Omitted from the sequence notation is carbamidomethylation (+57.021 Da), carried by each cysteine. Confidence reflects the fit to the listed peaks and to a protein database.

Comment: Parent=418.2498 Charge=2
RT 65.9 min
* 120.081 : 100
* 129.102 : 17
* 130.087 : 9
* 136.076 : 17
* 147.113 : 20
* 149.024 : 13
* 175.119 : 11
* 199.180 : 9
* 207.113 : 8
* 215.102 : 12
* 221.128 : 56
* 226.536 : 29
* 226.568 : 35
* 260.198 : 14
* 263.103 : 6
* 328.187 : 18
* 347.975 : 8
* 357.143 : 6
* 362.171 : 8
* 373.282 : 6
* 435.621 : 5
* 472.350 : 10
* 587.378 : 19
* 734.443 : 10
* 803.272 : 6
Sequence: TFDVLLK
Confidence: almost certain, 99%
Calculated monoisotopic mass: 834.4851 Da; Precursor error: -0.1 ppm; Intensity explained: 68%; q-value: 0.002; Source protein: Large ribosomal subunit protein bL12 (rplL, A0ABX5QTP8); Position in protein: 59-65; Order taken from the database: none
Peak identities:
| m/z | ion |
|---|---|
| 120.081 | immonium F |
| 129.102 | y1-18 |
| 130.087 | y1-17 |
| 147.113 | y1 |
| 215.102 | int(DV) |
| 221.128 | a2 |
| 260.198 | y2 |
| 263.103 | int(FD) |
| 328.187 | int(DVL) |
| 362.171 | int(FDV) |
| 373.282 | y3 |
| 472.350 | y4 |
| 587.378 | y5 |
| 734.443 | y6 |

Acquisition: Source species: Fervidobacterium changbaicum. Recorded for this sample: strain: CBS-1; genome: CP026721. The enzyme used for digestion was trypsin. What were the spectra measured on? Orbitrap Exploris 480.